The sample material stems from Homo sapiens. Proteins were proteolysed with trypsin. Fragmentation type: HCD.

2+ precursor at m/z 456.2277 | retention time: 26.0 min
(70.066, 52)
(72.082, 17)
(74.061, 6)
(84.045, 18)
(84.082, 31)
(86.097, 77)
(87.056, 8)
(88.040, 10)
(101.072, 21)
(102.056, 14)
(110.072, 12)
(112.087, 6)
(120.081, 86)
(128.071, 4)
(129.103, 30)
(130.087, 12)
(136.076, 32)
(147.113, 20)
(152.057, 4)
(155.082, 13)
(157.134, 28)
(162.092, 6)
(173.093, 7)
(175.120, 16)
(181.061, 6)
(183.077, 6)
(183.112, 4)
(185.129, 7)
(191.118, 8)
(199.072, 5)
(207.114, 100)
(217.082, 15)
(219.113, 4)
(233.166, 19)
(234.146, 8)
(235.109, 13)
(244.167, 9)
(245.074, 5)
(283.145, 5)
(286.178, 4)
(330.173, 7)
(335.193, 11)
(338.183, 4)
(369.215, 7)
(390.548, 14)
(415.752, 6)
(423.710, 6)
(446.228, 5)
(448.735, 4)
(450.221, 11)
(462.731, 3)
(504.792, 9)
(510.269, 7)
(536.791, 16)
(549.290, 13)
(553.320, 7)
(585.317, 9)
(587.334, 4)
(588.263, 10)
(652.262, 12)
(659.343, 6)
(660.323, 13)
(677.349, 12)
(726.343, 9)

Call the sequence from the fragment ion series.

With m/z 456.2277 and charge 2+, the precursor has a neutral mass of 910.441 Da.

y series | from C-terminus | start H2O + H+ (19.018):
y1 147.113: +128.095 = K
y2 234.146: +87.033 = S
y3 335.193: +101.047 = T
y4 450.221: +115.028 = D
y5 549.290: +99.069 = V
y6 677.349: +128.059 = Q
From the last y ion up to MH+: 234.10 = a gap that could be A + Y, or F + S, or H + P

Together the steps give <234.10>QVDTSK, with each open stretch written as its mass.

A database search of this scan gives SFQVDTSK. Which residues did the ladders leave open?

234.10: SF, 234.100 by calculation
The whole peptide comes to 910.440 Da, against 910.441 measured.

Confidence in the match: secure
Peak assignments:
72.082 → imm(V)
74.061 → imm(T)
84.045 → imm(Q-NH3)
84.082 → imm(K-NH3)
88.040 → imm(D)
101.072 → imm(Q)
120.081 → imm(F)
129.103 → y1-H2O
130.087 → y1-NH3
147.113 → y1
207.114 → a2
234.146 → y2
235.109 → b2
330.173 → y6-H2O^2
335.193 → y3
450.221 → y4
549.290 → y5
659.343 → y6-H2O
660.323 → y6-NH3
677.349 → y6